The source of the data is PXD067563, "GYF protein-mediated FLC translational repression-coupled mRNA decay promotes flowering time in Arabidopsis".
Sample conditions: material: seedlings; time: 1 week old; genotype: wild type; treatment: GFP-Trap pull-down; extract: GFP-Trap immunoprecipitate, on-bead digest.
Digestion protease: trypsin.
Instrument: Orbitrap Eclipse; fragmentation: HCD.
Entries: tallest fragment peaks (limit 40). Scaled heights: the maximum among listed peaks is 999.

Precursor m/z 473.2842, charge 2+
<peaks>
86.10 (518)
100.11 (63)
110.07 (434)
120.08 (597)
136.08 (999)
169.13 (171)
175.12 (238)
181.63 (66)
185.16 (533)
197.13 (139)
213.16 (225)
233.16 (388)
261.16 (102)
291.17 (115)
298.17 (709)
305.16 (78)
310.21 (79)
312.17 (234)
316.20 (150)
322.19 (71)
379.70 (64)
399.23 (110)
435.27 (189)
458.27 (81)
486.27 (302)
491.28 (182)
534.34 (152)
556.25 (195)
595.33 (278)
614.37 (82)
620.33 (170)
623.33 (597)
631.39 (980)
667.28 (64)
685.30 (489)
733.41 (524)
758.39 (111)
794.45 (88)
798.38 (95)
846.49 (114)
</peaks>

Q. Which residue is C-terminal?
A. K, lysine.

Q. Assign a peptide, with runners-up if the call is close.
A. VLLESLGSK, 99%

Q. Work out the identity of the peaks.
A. a2 at 185.16 | y7 at 733.41 | imm L/I at 86.10 | b2 at 213.16 | y5 at 491.28 | y6 at 620.33 | y3 at 291.17 | y8 at 846.49
Apparently also in the isolation window: RLESHYPVLFR (3+, m/z 472.93): y1 at 175.12 | y2 at 322.19 | b3 at 399.23 | y3 at 435.27 | b4 at 486.27 | y4 at 534.34 | b5 at 623.33 | y5 at 631.39 | y6 at 794.45